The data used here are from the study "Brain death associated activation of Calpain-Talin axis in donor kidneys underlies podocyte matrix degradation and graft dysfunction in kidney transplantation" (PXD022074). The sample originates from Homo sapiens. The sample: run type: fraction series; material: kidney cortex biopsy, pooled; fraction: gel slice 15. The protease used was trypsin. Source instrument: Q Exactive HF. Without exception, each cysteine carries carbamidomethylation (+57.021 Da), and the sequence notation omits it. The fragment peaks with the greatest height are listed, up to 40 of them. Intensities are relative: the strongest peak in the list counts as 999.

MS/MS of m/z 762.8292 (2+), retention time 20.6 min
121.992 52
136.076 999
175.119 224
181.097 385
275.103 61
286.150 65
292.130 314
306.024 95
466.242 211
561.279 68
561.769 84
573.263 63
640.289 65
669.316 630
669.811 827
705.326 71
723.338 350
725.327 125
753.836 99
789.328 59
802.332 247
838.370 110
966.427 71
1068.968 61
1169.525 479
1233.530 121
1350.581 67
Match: YQSGGGSVSENHM(ox)R
Match confidence: 90%
PTMs: oxidation on M13 | Formula: C60H93N21O24S | Precursor error: +1.0 ppm | Matched intensity: 39% | Measured neutral mass: 1523.644 Da
Explained peaks:
121.992 52 ?
136.076 999 imm. Y
175.119 224 y1
181.097 385 ?
275.103 61 b2-17
286.150 65 ?
292.130 314 b2
306.024 95 ?
466.242 211 ?
561.279 68 ?
561.769 84 ?
573.263 63 y4
640.289 65 ?
669.316 630 ?
669.811 827 ?
705.326 71 ?
723.338 350 ?
725.327 125 ?
753.836 99 ?
789.328 59 y6
802.332 247 ?
838.370 110 ?
966.427 71 ?
1068.968 61 ?
1169.525 479 y12-64
1233.530 121 y12
1350.581 67 ?